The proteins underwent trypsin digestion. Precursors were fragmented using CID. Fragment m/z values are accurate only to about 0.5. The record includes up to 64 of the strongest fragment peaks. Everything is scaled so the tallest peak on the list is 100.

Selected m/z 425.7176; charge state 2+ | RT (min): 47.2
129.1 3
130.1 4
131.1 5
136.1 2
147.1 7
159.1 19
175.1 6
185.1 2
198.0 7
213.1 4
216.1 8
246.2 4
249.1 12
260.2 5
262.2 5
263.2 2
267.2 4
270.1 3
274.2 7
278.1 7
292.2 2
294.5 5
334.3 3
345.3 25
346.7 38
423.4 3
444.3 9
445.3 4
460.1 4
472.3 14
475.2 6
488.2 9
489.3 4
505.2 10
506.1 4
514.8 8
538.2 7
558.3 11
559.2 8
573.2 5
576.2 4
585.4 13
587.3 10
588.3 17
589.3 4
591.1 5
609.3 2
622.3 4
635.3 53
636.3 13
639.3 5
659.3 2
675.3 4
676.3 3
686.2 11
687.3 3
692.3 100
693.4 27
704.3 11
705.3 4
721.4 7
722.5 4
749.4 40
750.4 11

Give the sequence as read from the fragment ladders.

Precursor m/z 425.7176 at 2+ works out to 849.421 Da neutral mass.

We read the y series from the C-terminus, starting from water plus a proton (19.018):
y1 147.1: +128.1 = K/Q
y2 260.2: +113.1 = L/I
y3 423.4: +163.2 = Y
y4 538.2: +114.8 = D
y5 635.3: +97.1 = P
y6 692.3: +57.0 = G
y7 749.4: +57.1 = G
Remaining mass between the last y ion and MH+: 101.0 = T

b series, read from the N-terminus, starting from a proton (1.007):
b2 159.1: +158.1 = tentatively A + S, or G + T, order unknown
b3 216.1: +57.0 = G
b ion 591.1: +375.0 = a gap (residues unknown)
b ion 704.3: +113.2 = L/I
Last b ion to MH+ minus water: 128.1 = K/Q

The matching sequence is TGGPDYLK, which has a calculated mass of 849.423 Da. The mass differences alone cannot distinguish L from I or K from Q.

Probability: 99%
Annotation:
y1-H2O	129.1
y1-NH3	130.1
a2	131.1
imm(Y)	136.1
y1	147.1
b2	159.1
b3-H2O	198.0
b3	216.1
y2	260.2
y6^2+	346.7
y3	423.4
y4	538.2
b6-H2O	573.2
b6	591.1
y5	635.3
y5 iso1	636.3
y6-NH3	675.3
b7-H2O	686.2
b7-H2O iso1	687.3
y6	692.3
y6 iso1	693.4
b7	704.3
b7 iso1	705.3
y7	749.4
y7 iso1	750.4